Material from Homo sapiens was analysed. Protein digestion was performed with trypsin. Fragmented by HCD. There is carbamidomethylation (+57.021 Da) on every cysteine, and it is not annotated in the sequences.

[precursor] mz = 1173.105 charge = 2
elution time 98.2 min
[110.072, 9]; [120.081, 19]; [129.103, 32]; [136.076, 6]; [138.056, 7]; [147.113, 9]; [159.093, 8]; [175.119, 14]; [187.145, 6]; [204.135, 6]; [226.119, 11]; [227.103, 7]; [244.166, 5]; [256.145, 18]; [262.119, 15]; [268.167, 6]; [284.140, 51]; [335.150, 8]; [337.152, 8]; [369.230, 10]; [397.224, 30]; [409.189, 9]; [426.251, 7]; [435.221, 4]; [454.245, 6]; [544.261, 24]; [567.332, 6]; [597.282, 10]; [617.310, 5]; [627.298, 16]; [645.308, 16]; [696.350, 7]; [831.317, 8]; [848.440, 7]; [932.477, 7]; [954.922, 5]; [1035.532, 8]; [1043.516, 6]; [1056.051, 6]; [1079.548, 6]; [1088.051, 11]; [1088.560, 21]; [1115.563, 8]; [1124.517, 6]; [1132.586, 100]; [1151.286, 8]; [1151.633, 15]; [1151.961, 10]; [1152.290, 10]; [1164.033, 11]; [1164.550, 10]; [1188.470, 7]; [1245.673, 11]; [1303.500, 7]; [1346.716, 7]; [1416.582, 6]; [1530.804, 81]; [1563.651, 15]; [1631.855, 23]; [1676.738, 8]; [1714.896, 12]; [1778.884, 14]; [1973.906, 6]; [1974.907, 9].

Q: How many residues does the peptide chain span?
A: Peptide length = 20 residues.

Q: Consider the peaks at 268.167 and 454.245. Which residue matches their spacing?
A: The gap equals 186.078 and corresponds to tryptophan (W), which has a residue mass of 186.079.

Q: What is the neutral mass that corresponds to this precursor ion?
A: By the relation M = (m/z − 1.00728) × 2, M is 2344.195 Da.

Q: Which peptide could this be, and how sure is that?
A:
* VAPWIM(ox)TPSTLPPLEVYVCR (prob. 99%)

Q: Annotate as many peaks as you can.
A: 136.076 [Imm-Y], 159.093 [Imm-W], 175.119 [y1], 268.167 [b3], 335.150 [y2], 397.224 [PWI internal], 426.251 [a4], 454.245 [b4], 544.261 [PWIM(ox) internal], 567.332 [b5], 597.282 [y4], 645.308 [PWIM(ox)T internal], 696.350 [y5], 1035.532 [y8], 1056.051 [y18-CH4SO²⁺], 1079.548 [y18-NH3²⁺], 1088.051 [y18²⁺], 1088.560 [y18²⁺ isotope], 1115.563 [y9-NH3], 1132.586 [y9], 1245.673 [y10], 1346.716 [y11], 1530.804 [y13], 1631.855 [y14], 1714.896 [y15-CH4SO], 1778.884 [y15]

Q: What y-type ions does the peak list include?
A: y1, y2, y4, y5, y8, y9, y10, y11, y13, y14, y15 and y18.

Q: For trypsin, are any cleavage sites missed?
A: There are none.